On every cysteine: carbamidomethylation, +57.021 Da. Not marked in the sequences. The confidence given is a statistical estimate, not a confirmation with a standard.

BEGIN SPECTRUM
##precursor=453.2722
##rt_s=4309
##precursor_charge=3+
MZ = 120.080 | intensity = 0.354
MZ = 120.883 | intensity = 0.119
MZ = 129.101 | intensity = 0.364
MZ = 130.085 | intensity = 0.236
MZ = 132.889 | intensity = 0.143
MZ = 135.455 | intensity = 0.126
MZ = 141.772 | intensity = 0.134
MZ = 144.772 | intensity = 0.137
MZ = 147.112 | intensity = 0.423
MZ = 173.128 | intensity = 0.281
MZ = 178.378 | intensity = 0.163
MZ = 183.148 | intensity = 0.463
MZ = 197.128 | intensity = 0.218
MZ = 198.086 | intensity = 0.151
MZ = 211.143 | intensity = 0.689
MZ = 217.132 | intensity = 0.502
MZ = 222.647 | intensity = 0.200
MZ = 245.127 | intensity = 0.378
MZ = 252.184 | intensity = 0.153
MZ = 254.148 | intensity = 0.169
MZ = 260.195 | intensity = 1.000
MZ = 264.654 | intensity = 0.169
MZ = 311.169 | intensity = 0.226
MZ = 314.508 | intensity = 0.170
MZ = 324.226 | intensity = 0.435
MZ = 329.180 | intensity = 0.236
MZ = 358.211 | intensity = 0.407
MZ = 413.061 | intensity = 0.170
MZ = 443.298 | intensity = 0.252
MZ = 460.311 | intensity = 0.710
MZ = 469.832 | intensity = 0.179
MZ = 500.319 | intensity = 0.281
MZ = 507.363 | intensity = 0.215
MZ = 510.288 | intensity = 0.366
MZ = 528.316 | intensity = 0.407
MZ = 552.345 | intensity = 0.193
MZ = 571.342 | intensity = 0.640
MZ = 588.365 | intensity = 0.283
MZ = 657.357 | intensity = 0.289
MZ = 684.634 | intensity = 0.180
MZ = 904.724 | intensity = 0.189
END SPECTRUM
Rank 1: FPLLGELQSILK - 0.99
Formula: C65H108N14O17 | Monoisotopic mass: 1356.8017 Da | Error: -5.1 ppm | Intensity explained: 70% | Bond coverage: 8 of 11
Peak identities:
260.195  y2
460.311  y4
211.143  int(PL)
571.342  y5-NH3
217.132  a2
183.148  int(PL-CO)
324.226  int(PLL)
147.112  y1
358.211  b3
528.316  b5
245.127  b2
510.288  int(PLLGE)
129.101  y1-H2O
120.080  immonium F
657.357  b6
588.365  y5
500.319  a5
130.085  y1-NH3
329.180  int(LQS)
311.169  int(LQS-H2O)

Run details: The proteins were cleaved with trypsin. Instrument and fragmentation method: Orbitrap Fusion Lumos, HCD.